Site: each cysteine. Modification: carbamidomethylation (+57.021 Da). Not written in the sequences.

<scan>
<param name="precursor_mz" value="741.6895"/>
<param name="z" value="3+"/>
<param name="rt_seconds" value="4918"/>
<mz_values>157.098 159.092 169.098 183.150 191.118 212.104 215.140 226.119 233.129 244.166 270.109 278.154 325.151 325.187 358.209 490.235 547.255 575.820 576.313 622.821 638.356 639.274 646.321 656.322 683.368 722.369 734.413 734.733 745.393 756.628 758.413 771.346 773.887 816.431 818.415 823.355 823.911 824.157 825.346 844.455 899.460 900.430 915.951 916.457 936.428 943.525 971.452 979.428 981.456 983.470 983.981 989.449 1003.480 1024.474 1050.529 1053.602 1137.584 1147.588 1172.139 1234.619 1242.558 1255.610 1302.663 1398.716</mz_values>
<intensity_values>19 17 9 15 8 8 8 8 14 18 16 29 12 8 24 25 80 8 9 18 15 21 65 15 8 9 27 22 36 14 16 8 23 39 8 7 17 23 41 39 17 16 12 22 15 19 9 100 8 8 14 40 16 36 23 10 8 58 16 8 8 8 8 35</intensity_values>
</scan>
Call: [Carbamyl]-IETDHWPGPPSFAVVGPDMK
Match probability: 99%
Molecular formula: C101H147N25O30S
Precursor mass error: +0.0 ppm
Backbone bonds with an ion: 13 of 19
Protein match: Actin-binding LIM protein 1 (ABLIM1, O14639)
Protein positions: 564-583
Taxon: Homo sapiens
Observed mass: 2222.047 Da
Peak labels: 157.098 b1, 159.092 imm W, 270.109 int(GPD), 278.154 y2, 490.235 y4, 547.255 y5, 622.821 y12^2+, 639.274 b5, 646.321 y6, 745.393 y7, 816.431 y8, 825.346 b6, 915.951 b17^2+, 916.457 b17^2+ isotope, 979.428 b8, 1050.529 y10, 1147.588 y11, 1242.558 b11-H2O, 1398.716 y14

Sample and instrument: Source species: Homo sapiens. For digestion, trypsin was used. Fragmentation used: HCD.